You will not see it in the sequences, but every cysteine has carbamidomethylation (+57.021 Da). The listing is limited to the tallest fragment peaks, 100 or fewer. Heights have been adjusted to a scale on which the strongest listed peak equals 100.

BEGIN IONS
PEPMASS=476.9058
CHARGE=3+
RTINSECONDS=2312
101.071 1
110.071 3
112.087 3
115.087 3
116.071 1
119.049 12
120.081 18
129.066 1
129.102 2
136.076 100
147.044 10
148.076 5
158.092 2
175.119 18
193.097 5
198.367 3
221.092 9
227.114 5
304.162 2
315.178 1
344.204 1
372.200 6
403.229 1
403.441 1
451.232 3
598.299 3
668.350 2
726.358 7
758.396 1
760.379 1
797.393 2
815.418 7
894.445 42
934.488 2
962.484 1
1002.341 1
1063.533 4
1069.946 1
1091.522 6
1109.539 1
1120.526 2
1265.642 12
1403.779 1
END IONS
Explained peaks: 175.12 (y1), 304.16 (y2), 451.23 (y3), 598.30 (y4), 726.36 (y6), 797.39 (y7), 894.45 (y8), 1265.64 (y12), 221.09 (b2), 760.38 (b8), 158.09 (y1-NH3), 193.10 (a2), 101.07 (internal GA-CO), 129.07 (internal GA), 315.18 (internal ASR), 372.20 (internal GASR), 112.09 (immonium R-NH3), 120.08 (immonium F), 136.08 (immonium Y)
Putative IDs:
  YGASRPAGAFFER	0.99
Modified residues: none; Formula: C65H93N19O18; Calculated monoisotopic mass: 1427.6946 Da; Precursor error: +0.7 ppm; Explained intensity: 75%; Backbone bonds with an ion: 10 of 12; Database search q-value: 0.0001; Protein match: Glycogen debranching enzyme (A0A3Q0KC14); Location: 631-643; Taxon: Schistosoma mansoni; Neutral mass: 1427.696 Da

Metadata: The sample under study is from Schistosoma mansoni. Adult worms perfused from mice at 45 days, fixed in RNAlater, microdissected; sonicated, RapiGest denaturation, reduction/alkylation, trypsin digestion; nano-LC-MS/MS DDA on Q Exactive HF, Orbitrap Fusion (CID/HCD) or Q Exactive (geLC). Protein digestion was performed with trypsin.